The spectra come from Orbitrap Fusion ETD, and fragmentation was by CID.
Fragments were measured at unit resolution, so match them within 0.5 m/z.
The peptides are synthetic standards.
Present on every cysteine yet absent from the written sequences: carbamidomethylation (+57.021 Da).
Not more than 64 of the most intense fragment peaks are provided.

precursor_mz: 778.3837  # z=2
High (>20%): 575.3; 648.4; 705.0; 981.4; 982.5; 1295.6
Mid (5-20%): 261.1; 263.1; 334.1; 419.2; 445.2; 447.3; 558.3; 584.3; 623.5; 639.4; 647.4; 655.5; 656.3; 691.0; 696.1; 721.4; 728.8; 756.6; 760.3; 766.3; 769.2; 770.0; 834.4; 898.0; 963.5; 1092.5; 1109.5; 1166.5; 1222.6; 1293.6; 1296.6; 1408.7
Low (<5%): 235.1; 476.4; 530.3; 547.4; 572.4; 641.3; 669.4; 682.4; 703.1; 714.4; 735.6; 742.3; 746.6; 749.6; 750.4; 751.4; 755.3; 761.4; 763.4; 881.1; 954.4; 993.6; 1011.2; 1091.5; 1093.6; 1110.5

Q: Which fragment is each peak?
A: y2 261.1, y8 981.4, y9 1109.5, y10 1222.6, y11 1293.6, y11^2 647.4, b2 263.1, b3 334.1, b4 447.3, b5 575.3, b10 1166.5, b11 1295.6, b11^2 648.4, b12 1408.7, b12^2 705.0, y8-18 963.5, y9-18 1091.5, y9-17 1092.5, b5-17 558.3, b6-17 655.5, a2 235.1, a4 419.2, a5 547.4, p-18^2 769.2, y8 isotope 982.5, y9-17 isotope 1093.6, y9 isotope 1110.5, b11 isotope 1296.6

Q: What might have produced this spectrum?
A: VYALQPLDHEELE, firm

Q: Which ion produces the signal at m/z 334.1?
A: Peak m/z 334.1 -> b3: the first 3 residues (VYA), charge 1+.

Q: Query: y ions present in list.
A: y2, y8, y9, y10 and y11.

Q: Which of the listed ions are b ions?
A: b2, b3, b4, b5, b10, b11 and b12.